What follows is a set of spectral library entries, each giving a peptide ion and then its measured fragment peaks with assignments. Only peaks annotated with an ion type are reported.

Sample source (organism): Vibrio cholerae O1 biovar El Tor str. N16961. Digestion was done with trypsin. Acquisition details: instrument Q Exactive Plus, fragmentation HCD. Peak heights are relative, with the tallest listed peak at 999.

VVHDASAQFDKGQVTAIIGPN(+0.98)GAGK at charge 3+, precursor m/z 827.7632
* 110.071 537 "imm(H)"
* 120.081 126 "imm(F)"
* 129.102 612 "y1-H2O"
* 130.086 108 "y1-NH3"
* 171.149 287 "a2"
* 173.127 106 "internal-VT-CO"
* 199.178 93 "internal-II-CO"
* 201.123 114 "internal-VT"
* 226.118 84 "b4²⁺"
* 227.174 138 "internal-II"
* 253.091 320 "internal-HD"
* 332.189 526 "y4"
* 336.201 394 "b3"
* 447.221 268 "y5"
* 451.228 162 "b4"
* 522.264 149 "b5"
* 544.271 490 "y6"
* 601.291 999 "y7"
* 609.301 109 "b6"
* 714.374 698 "y8"
* 808.388 168 "b8"
* 884.457 116 "b17²⁺"
* 898.491 329 "y10"
* 999.533 464 "y11"
* 1070.490 271 "b10"
* 1098.614 133 "y12"
* 1283.678 314 "y14"
Estimated probability: 98%